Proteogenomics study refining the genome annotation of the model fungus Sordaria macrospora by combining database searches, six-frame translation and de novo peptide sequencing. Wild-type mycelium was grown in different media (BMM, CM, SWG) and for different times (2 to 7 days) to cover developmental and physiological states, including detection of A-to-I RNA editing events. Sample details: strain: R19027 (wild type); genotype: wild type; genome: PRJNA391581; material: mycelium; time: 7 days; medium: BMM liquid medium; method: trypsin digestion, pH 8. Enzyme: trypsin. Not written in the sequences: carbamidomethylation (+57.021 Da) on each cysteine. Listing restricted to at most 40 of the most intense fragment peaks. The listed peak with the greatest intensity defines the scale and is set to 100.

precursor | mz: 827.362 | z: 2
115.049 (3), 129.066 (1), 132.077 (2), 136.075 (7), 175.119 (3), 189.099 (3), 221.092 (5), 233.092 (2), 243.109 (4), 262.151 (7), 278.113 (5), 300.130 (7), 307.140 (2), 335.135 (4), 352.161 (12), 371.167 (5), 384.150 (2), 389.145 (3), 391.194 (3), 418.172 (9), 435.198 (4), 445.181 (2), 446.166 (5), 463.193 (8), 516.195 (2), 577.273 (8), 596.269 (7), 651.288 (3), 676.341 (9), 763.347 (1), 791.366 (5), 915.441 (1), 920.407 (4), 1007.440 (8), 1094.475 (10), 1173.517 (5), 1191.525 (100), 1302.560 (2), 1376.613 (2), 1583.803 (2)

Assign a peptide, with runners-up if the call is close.
* YGGGQPSSEDVWESR | high, 99%

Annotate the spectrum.
175.12 = y1+ | 262.15 = y2+ | 391.19 = y3+ | 577.27 = y4+ | 676.34 = y5+ | 791.37 = y6+ | 920.41 = y7+ | 1007.44 = y8+ | 1094.48 = y9+ | 1191.53 = y10+ | 596.27 = y10++ | 1376.61 = y12+ | 221.09 = b2+ | 278.11 = b3+ | 335.14 = b4+ | 463.19 = b5+ | 1173.52 = y10-H2O+ | 1302.56 = y11-NH3+ | 651.29 = y11-H2O++ | 445.18 = b5-H2O+ | 446.17 = b5-NH3+ | 307.14 = a4+ | 435.20 = a5+ | 115.05 = int. GG | 243.11 = int. GGQ | 300.13 = int. GGGQ | 516.20 = int. PSSED | 136.08 = Y immonium